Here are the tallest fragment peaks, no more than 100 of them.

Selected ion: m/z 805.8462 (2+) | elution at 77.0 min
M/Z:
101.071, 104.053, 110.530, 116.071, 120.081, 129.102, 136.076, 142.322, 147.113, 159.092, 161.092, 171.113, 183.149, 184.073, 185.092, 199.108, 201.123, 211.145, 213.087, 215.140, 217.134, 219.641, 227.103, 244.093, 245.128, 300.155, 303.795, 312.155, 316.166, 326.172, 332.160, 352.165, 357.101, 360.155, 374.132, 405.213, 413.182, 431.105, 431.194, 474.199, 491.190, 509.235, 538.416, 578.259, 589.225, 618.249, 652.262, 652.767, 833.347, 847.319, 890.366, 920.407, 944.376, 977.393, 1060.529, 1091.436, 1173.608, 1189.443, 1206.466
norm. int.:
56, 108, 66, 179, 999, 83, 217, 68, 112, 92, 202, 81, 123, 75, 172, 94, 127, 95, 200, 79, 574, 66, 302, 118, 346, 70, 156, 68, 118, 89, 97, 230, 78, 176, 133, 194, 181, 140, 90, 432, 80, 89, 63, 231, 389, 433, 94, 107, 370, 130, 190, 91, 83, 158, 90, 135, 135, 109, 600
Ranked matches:
* DPFGGDPFGSNDPFAA (confident)
Modifications: none; Chemical formula: C73H95N17O25; Monoisotopic mass: 1609.6685 Da; Precursor error: +5.8 ppm; Explained intensity: 58%; Bond coverage: 10 of 15; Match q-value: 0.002; Protein: Epidermal growth factor receptor substrate 15-like 1 isoform X1 (LOC116308367, A0A6P8J4M2); Location: 780-795; Measured neutral mass: 1609.678 Da; Order not fixed by the main ion series: D1-P2, P7-F8, P13-F14
Peak annotations: 120.081 -> imm(F); 161.092 -> y2; 185.092 -> a2; 213.087 -> b2; 217.134 -> internal PF-28; 245.128 -> internal PF; 316.166 -> internal PFA; 332.160 -> a3; 360.155 -> b3; 374.132 -> internal GSND; 405.213 -> y4; 431.194 -> internal DPFA; 474.199 -> b5; 589.225 -> b6; 618.249 -> internal PFGSND; 833.347 -> b8; 890.366 -> b9; 977.393 -> b10; 1091.436 -> b11; 1189.443 -> b12-17; 1206.466 -> b12

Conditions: Organism: Actinia fragacea. Recorded for this sample: extract: SDT buffer protein extract, trypsin digest. enzyme=trypsin. Fragmentation: HCD; instrument: Q Exactive HF.